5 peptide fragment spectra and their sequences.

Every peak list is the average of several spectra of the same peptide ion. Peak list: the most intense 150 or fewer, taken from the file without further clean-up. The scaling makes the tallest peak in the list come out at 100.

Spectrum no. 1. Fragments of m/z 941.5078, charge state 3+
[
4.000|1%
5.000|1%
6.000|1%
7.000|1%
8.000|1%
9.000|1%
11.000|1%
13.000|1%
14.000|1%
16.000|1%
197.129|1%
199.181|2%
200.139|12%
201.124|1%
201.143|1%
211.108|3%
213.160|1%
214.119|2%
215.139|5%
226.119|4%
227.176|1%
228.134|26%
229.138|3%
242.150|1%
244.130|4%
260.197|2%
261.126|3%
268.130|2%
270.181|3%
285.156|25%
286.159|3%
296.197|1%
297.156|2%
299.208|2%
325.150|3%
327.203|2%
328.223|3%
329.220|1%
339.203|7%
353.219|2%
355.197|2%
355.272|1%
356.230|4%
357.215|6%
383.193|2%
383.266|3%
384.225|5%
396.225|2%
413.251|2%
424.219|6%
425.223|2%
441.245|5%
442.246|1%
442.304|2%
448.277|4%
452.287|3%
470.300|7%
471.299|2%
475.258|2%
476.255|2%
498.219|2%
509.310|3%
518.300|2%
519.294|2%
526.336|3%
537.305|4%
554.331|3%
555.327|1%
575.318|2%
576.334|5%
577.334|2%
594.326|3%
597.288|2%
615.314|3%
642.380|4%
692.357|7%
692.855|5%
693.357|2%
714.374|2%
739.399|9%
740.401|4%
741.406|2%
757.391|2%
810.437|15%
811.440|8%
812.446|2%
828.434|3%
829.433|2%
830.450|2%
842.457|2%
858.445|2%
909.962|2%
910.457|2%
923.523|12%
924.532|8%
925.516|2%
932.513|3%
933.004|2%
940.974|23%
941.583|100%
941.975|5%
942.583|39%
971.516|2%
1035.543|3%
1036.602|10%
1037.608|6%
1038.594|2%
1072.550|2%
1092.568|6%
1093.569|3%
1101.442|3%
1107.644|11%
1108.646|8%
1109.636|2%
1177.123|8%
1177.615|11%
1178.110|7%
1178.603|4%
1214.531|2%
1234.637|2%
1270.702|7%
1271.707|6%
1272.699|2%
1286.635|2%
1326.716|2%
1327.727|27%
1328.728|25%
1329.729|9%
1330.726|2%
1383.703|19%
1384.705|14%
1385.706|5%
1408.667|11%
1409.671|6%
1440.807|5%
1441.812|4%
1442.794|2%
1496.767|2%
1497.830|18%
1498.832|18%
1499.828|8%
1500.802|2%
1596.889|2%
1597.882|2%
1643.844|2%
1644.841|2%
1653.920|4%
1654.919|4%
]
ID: DKLLPLGDDVIFIPGHGPLSTLGYER
Estimated probability: 90%
Intensity explained: 18%
Residues whose order the peaks leave open: D1-K2, P5-I11, P18-R26
Fragment ions:
1383.703 y13
1384.705 y13 13C
1177.615 y22++ 13C
1177.123 y22++
692.357 y13++
339.203 b3-H2O
1178.110 y22++ 13C2
470.300 b4
357.215 b3
1092.568 y10
1385.706 y13 13C2
692.855 y13++ 13C
244.130 b2
226.119 b2-H2O
1178.603 y22++ 13C3
1035.543 y9
1093.569 y10 13C
452.287 b4-H2O
615.314 y11++
475.258 b9-H2O++
1643.844 y15
693.357 y13++ 13C2
471.299 b4 13C
442.304 a4
1644.841 y15 13C
1496.767 y14
1286.635 y12
1326.716 b12
329.220 a3

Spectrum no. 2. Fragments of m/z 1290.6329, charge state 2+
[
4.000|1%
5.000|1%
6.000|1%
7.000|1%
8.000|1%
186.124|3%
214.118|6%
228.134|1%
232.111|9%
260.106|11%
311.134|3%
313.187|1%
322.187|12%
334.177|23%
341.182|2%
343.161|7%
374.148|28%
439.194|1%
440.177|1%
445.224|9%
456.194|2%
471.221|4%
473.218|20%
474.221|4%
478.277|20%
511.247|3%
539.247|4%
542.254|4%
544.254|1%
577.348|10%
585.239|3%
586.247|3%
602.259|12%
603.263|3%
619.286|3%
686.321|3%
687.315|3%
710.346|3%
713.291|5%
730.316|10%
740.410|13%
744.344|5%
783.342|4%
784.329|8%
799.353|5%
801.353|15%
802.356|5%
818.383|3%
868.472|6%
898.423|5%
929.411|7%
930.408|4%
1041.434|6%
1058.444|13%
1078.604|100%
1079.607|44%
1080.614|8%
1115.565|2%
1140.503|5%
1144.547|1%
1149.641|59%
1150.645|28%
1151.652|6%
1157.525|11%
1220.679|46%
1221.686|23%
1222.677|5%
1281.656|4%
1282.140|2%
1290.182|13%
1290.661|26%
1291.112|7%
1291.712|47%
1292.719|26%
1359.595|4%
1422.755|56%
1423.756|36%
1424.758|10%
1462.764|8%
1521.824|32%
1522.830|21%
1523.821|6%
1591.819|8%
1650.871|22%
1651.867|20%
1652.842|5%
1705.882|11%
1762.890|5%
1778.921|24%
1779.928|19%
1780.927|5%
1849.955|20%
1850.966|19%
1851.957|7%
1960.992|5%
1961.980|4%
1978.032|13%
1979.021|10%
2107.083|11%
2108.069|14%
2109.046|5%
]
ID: C[Carbamidomethyl]VNVEQAQ[Deamidated]EVMAAAPLQYVGVFR
Estimated probability: 95%
Intensity explained: 64%
Residues whose order the peaks leave open: C1-V2, M11-A12, P15-L16, G20-V21, F22-R23
Fragment ions:
1078.604 y9
1149.641 y10
1422.755 y13
1220.679 y11
1079.607 y9 13C
1423.756 y13 13C
1521.824 y14
374.148 b3
1150.645 y10 13C
1221.686 y11 13C
1650.871 y15
1522.830 y14 13C
478.277 y4
473.218 b4
1651.867 y15 13C
801.353 b7
740.410 y6
322.187 y2
602.259 b5
260.106 b2
1424.758 y13 13C2
577.348 y5
730.316 b6
445.224 a4
232.111 a2
1080.614 y9 13C2
784.329 b7-NH3
343.161 internal NVE
214.118 internal VN
868.472 y7
1523.821 y14 13C2
1151.652 y10 13C2
1041.434 b9-H2O
1960.992 y18-H2O
1762.890 y16-NH3
1222.677 y11 13C2
802.356 b7 13C
713.291 b6-NH3
1140.503 b10-H2O
1961.980 y18-H2O 13C
783.342 b7-H2O
474.221 b4 13C
471.221 internal NVEQ
186.124 internal VN-CO
603.263 b5 13C
585.239 b5-NH3
456.194 b4-NH3
313.187 internal VNV

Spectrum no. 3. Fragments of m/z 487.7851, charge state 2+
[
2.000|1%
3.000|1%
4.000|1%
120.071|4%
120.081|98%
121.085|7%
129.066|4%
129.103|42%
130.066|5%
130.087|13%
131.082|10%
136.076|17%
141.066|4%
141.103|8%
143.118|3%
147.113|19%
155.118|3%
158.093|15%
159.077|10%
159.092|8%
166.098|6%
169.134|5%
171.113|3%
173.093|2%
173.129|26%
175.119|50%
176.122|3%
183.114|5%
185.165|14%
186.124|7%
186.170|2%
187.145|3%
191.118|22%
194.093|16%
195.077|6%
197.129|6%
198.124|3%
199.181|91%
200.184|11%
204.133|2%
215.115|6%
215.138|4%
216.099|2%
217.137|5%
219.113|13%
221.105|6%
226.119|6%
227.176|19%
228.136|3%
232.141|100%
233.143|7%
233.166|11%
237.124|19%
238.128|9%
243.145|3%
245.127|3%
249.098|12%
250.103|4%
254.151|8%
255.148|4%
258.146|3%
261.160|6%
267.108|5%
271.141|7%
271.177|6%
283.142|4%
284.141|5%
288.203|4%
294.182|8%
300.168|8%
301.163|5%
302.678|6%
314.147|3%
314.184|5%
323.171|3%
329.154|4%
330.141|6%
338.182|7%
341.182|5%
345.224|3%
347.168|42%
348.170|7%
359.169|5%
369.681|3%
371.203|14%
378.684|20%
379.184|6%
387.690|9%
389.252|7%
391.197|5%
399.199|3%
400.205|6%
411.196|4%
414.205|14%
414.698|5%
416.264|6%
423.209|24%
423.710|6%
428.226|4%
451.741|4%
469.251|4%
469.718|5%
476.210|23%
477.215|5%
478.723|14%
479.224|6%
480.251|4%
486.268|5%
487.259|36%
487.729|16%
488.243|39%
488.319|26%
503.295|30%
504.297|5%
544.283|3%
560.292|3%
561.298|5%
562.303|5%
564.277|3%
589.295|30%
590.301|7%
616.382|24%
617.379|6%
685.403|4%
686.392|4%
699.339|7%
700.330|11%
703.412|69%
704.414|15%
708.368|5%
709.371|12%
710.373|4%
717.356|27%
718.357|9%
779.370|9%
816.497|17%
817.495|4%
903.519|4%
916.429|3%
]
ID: ASLSINTLR
Estimated probability: 99%
Intensity explained: 19%
Residues whose order the peaks leave open: A1-S2
Fragment ions:
703.412 y6
175.119 y1
503.295 y4
616.382 y5
816.497 y7
158.093 y1-NH3
704.414 y6 13C
159.077 b2
131.082 a2
254.151 b3-H2O
389.252 y3
271.177 y2-NH3
617.379 y5 13C
341.182 b4-H2O
504.297 y4 13C
685.403 y6-H2O
288.203 y2
141.066 b2-H2O
817.495 y7 13C
686.392 y6-NH3
243.145 y4-H2O++
176.122 y1 13C

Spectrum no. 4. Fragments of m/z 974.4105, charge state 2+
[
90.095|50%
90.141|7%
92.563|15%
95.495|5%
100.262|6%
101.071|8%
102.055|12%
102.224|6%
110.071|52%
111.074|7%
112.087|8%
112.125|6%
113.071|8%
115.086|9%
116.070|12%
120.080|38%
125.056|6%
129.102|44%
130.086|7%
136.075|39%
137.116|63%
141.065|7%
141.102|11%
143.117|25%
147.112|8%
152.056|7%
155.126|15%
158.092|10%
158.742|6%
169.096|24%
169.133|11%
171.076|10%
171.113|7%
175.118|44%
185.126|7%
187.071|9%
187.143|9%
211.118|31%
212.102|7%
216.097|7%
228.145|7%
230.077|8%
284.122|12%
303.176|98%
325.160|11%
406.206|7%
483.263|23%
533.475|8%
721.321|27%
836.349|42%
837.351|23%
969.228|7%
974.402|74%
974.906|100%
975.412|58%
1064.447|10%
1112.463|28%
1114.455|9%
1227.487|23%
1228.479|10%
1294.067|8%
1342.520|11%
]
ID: ARNYTDDVEFSCEDAGR
Estimated probability: 90%
Intensity explained: 55%
Residues whose order the peaks leave open: A1-R2, N3-T5, V8-D14, A15-G16
Fragment ions:
974.906 precursor++ 13C
303.176 y3
974.402 precursor++
975.412 precursor++ 13C2
175.118 y1
836.349 b7
136.075 imm(Y)
120.080 imm(F)
211.118 b2-NH3
1112.463 y10
721.321 b6
1227.487 y11
837.351 b7 13C
102.055 imm(E)
325.160 b3-NH3
1342.520 y12
158.092 y1-NH3
1228.479 y11 13C
187.071 internal DA
112.087 imm(R-NH3)
228.145 b2

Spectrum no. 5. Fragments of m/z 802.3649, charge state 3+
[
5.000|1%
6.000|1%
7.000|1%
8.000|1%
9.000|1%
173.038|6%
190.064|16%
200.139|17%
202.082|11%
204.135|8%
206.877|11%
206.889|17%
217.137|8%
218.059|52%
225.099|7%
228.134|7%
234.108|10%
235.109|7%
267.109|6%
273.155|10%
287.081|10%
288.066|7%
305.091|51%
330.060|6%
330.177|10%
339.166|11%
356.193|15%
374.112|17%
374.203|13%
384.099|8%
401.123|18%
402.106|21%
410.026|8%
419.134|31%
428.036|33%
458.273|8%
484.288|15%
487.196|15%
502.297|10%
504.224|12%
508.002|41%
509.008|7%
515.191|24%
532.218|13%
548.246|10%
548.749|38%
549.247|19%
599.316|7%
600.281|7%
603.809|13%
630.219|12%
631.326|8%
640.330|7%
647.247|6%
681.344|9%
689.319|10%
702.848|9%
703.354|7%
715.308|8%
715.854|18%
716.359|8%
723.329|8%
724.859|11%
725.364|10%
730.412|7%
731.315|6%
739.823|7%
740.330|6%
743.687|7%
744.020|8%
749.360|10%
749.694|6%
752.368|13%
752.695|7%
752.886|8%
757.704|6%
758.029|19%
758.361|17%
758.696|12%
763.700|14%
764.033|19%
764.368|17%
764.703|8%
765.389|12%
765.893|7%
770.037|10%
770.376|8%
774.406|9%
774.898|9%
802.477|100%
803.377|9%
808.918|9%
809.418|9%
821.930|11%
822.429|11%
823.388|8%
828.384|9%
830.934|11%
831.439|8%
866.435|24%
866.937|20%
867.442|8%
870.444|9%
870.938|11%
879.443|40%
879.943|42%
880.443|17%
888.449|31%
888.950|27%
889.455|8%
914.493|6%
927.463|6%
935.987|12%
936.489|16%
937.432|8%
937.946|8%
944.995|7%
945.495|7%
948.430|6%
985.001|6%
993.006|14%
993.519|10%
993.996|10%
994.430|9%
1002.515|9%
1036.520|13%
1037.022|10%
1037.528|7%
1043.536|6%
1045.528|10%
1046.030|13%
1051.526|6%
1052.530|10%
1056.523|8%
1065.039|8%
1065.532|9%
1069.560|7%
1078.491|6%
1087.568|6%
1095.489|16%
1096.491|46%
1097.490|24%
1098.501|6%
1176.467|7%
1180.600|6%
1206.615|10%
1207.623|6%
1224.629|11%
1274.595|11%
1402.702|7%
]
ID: C[Carbamidomethyl]GSNIDLVSHHEEVLDKTS[Phospho]GK
Estimated probability: 90%
Other candidates: C[Carbamidomethyl]GSNIDLVSHHEEVLDKT[Phospho]SGK, probability 10%
The peaks do not settle the modification site.
Intensity explained: 32%
Residues whose order the peaks leave open: C1-G2, V8-E12, K17-S19, G20-K21
Fragment ions for the leading candidate:
218.059 b2
305.091 b3
419.134 b4
888.449 y16-H3PO4++
888.950 y16-H3PO4++ 13C
515.191 b5-NH3
402.106 b4-NH3
401.123 b4-H2O
190.064 a2
1046.030 y19-H3PO4++ 13C
374.203 y4-H3PO4
532.218 b5
504.224 a5
630.219 b6-NH3
724.859 y13-H3PO4++
830.934 y15-H3PO4++
870.938 y15-H2O++
1224.629 y11-H3PO4
502.297 y5-H3PO4
993.996 y17++
273.155 y3-H3PO4
725.364 y13-H3PO4++ 13C
1045.528 y19-H3PO4++
287.081 b3-H2O
774.898 y14-H3PO4++ 13C
828.384 y7
774.406 y14-H3PO4++
681.344 y12-H3PO4++
937.432 y16++
204.135 y2
823.388 y14++
715.308 y6
831.439 y15-H3PO4++ 13C
937.946 y16++ 13C
1056.523 y9
889.455 y16-H3PO4++ 13C2
600.281 y5
730.412 y7-H3PO4
739.823 b13++
945.495 y17-H3PO4++ 13C
944.995 y17-H3PO4++
1087.568 y10-H3PO4
985.001 y17-H2O++
927.463 y8
647.247 b6
740.330 b13++ 13C
731.315 b13-NH3++

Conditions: Organism of origin: Escherichia coli. The method of fragmentation was HCD.